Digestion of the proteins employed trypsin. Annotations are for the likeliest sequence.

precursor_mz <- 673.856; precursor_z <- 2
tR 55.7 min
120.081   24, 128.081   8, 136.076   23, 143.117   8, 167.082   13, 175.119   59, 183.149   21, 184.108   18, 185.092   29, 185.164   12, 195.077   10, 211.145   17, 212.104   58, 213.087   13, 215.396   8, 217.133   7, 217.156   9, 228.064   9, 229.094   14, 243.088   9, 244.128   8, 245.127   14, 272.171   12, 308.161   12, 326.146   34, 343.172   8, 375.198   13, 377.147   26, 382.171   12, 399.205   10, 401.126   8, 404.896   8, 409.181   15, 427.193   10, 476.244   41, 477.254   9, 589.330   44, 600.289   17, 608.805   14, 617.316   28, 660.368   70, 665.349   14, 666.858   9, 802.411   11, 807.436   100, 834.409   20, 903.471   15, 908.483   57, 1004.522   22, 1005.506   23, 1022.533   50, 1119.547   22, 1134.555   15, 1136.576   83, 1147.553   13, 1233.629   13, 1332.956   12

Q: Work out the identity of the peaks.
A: y1 +R 175.12, y3 +AE 375.20, y4 +T 476.24, y5 +L 589.33, y6 +A 660.37, y7 +F 807.44, y8 +T 908.48, y9 +N 1022.53, y10 +N 1136.58, y11 +P 1233.63, y11 2+ 617.32, b2 +LP 211.15, y9-H2O 1004.52, y9-NH3 1005.51, y10-NH3 1119.55, y11-NH3 2+ 608.81, b3-NH3 308.16, a2 183.15, prec-NH3 2+ 665.35, int PN-CO 184.11, int PN 212.10, int NN 229.09, int PNN 326.15, int PNNT 427.19, Imm-F 120.08

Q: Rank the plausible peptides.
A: LPNNTFALTAER, high, 99%